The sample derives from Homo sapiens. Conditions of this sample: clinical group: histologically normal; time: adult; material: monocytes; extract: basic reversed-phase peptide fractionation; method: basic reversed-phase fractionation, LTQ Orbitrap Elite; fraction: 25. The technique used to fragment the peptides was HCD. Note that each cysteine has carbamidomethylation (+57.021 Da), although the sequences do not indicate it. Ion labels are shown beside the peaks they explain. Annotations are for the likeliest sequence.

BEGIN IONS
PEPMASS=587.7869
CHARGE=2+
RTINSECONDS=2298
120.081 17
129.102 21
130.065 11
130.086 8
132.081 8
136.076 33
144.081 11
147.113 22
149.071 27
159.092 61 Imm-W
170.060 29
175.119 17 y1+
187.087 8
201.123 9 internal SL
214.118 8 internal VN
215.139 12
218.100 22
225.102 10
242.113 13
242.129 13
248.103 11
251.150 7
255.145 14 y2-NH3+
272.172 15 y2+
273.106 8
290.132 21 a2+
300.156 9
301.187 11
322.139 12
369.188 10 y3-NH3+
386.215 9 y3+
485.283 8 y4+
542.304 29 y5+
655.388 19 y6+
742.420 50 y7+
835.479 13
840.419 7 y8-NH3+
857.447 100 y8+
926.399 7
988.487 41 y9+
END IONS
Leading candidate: WMN[+0.9840]SLGVNPR
Confidence in the match: 0.99
Mods: deamidation on N3; Chemical formula: C51H79N15O15S; Theoretical neutral mass: 1173.5601 Da; Share of listed intensity explained: 55%; Source protein: Plastin-2 (LCP1, P13796); Protein positions: 403-412; Taxon: Homo sapiens